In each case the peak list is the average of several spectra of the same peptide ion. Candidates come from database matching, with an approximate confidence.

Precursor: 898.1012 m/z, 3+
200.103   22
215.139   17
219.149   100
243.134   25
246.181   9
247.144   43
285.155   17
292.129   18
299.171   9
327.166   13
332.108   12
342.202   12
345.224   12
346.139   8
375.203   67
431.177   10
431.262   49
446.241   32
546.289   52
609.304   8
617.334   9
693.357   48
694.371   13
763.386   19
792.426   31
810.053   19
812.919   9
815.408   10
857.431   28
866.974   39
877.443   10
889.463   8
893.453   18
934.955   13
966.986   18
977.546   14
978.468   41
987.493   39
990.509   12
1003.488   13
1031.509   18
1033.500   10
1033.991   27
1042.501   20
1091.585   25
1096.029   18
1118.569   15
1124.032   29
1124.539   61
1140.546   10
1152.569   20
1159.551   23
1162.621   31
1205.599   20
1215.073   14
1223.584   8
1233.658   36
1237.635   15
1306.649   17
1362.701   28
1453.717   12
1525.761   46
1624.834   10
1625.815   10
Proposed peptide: FVQAYQSDEVYEAANKVFN[Deamidated]GGAVKG
Match confidence: 0.95
Not ruled out: -
Modified residues: deamidation on N19 | Monoisotopic mass: 2691.2817 Da | Matched intensity: 60% | Bond coverage: 15 of 24 | Protein match: D-methionine-binding lipoprotein MetQ (metQ, P28635) | Protein's organism: Escherichia coli
Identified fragments: QA internal (200.103), a2 (219.149), b2 (247.144), GGAV internal (285.155), YQ internal (292.129), VQA internal (299.171), SDE internal (332.108), b3 (375.203), SDEV internal (431.177), y5 (431.262), b4 (446.241), b5 (609.304), y13++ (617.334), y15++ (763.386), y16++ (812.919), y17++ (877.443), y18++ (934.955), y10 (977.546), y19++ (978.468), y20-H2O++ (1033.500), y20-NH3++ (1033.991), y20++ (1042.501), y11 (1091.585), y21++ (1124.032), y21++ M+1 (1124.539), y22++ (1159.551), y12 (1162.621), y23-NH3++ (1215.073), y23++ (1223.584), y13 (1233.658), y14 (1362.701), y15 (1525.761), y16 (1624.834), y16 M+1 (1625.815)

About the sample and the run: The sample was taken from Escherichia coli. Which fragmentation method? HCD.